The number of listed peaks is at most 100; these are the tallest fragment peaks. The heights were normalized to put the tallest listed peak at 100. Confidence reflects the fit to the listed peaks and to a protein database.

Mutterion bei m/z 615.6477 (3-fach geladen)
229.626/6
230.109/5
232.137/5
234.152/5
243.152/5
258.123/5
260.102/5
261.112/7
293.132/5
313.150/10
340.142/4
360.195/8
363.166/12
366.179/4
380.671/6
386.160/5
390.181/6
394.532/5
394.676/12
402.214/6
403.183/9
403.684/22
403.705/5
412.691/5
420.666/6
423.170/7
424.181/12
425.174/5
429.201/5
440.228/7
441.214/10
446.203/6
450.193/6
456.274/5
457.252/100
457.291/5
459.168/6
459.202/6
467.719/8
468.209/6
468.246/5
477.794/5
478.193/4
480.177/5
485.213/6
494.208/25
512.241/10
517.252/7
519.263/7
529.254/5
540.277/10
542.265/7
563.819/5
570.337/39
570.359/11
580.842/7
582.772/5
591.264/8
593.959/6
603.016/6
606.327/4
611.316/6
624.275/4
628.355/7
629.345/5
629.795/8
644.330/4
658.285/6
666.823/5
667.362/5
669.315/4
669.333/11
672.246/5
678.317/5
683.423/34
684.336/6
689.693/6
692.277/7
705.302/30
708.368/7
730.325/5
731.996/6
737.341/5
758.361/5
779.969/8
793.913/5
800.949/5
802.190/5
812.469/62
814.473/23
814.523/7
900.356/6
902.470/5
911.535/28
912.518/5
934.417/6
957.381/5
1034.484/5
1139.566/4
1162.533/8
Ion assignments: y2 at 232.137 | b2 at 260.102 | internal-PNT at 313.150 | y3 at 360.195 | internal-QYA at 363.166 | b3 at 423.170 | y4-NH3 at 440.228 | internal-PNTQ at 441.214 | internal-YAPN at 446.203 | y8^2 at 456.274 | y4 at 457.252 | b4 at 494.208 | internal-PNTQV at 540.277 | y5 at 570.337 | b5 at 591.264 | y12-H2O^2 at 667.362 | y6 at 683.423 | b6 at 705.302 | y7 at 812.469 | y8 at 911.535 | b8 at 934.417 | b10 at 1162.533
Candidate: MQYAPNTQVEILPQGR, 99%
Modified residues: none
Formula: C80H129N23O25S
Theoretical neutral mass: 1843.9251 Da
Error: -2.1 ppm
Backbone bonds with an ion: 12 of 15
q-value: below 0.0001
From protein: Macrophage-capping protein (A0A480LDN1)
Position in protein: 321-336
Species: Sus scrofa

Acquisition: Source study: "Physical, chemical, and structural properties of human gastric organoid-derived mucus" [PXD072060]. Species listed for the study: Homo sapiens and Sus scrofa domesticus. The proteins were cleaved with trypsin. Data were collected on Bruker Daltonics timsTOF series.